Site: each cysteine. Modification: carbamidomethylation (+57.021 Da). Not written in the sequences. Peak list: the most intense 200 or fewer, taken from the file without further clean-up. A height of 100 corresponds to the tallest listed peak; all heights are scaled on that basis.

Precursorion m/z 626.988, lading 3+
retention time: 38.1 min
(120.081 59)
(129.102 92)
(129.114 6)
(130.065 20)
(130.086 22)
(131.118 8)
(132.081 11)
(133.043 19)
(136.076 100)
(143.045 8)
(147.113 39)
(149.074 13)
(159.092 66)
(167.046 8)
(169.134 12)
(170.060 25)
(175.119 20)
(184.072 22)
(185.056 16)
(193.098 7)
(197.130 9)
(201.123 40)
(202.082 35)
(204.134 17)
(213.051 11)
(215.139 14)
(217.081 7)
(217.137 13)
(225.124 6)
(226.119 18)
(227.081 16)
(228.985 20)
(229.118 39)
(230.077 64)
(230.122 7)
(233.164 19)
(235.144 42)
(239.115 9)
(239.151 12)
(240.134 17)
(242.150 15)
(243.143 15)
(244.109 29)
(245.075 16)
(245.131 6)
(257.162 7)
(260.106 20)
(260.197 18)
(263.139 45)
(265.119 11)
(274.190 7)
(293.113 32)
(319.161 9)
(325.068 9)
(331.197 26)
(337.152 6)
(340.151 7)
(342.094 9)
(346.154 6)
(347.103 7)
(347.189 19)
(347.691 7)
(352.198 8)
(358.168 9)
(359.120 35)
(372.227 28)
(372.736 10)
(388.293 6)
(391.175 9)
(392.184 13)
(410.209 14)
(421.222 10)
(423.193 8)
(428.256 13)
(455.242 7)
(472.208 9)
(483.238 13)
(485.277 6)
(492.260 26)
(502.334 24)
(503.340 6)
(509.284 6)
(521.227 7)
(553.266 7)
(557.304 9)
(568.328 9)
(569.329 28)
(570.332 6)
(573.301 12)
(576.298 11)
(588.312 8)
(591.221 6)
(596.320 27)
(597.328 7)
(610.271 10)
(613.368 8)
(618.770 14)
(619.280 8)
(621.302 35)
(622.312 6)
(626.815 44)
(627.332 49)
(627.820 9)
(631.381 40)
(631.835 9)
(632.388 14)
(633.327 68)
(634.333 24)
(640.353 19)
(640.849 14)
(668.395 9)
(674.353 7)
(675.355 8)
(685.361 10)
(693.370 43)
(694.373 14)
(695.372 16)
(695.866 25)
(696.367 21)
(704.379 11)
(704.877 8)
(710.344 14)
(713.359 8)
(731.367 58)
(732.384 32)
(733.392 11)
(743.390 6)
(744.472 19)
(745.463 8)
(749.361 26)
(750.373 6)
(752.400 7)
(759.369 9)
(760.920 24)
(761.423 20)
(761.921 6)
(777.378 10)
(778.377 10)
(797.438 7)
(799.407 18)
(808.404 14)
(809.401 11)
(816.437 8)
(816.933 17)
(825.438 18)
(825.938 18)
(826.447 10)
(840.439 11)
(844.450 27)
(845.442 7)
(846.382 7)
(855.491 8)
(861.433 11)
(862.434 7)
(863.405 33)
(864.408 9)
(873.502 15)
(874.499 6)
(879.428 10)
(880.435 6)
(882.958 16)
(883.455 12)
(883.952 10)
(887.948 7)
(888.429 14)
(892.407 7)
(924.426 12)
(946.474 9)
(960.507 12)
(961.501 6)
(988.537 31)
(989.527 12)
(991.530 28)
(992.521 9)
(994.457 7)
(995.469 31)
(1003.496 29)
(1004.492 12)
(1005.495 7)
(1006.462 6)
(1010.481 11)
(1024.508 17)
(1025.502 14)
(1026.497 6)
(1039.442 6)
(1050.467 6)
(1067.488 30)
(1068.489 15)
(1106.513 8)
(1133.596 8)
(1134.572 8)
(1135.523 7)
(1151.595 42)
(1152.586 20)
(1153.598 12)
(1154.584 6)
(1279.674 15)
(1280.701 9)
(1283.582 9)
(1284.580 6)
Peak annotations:
y1 +K	147.113
y2 +L	260.197
y3 +K	388.293
y4 +N	502.334
y5 +E	631.381
y6 +L	744.472
y6^2	372.736
y7 +E	873.502
y8 +D	988.537
y9 +Y	1151.595
y9^2	576.298
y10 +K	1279.674
y10^2	640.353
y11^2 +Q	704.379
y12^2 +L	760.920
y13^2 +E	825.438
y14^2 +N[+0.9840]	882.958
b2 +NN[+0.9840]	230.077
b3 +E	359.120
b4 +L	472.208
b8	1006.462
y1-H2O	129.102
y1-NH3	130.086
y5-H2O	613.368
y7-H2O	855.491
y7-H2O^2	428.256
y9-H2O	1133.596
y9-NH3	1134.572
y10-NH3^2	631.835
y11-H2O^2	695.372
y11-NH3^2	695.866
y12-NH3^2	752.400
y13-H2O^2	816.437
y13-NH3^2	816.933
b2-NH3	213.051
b3-NH3	342.094
b6-H2O	710.344
a2	202.082
precursor-NH3^3	621.302
internal YDEL	521.227
Y immonium	136.076
y4 iso1	503.340
y5 iso1	632.388
y10^2 iso1	640.849
y11-NH3^2 iso1	696.367
y11^2 iso1	704.877
y12^2 iso1	761.423
y12^2 iso2	761.921
y13^2 iso1	825.938
y13^2 iso2	826.447
y7 iso1	874.499
y14^2 iso1	883.455
y14^2 iso2	883.952
ID: NN[+0.9840]ELQKYDELENKLK, high, 85%; N[+0.9840]NELQKYDELENKLK, very low, 15%
Localization is not certain.
Cleavages seen: 14 of 14; Measured neutral mass: 1877.942 Da; Stretches of unproven order: none

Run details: Sample conditions: organism: Metallosphaera javensis and Candidatus Micrarchaeota ARM-1; material: whole cells; treatment: co-culture with symbiont ARM-1. Protein digestion was performed with trypsin. Instrument: Orbitrap Exploris 480; fragmentation: HCD.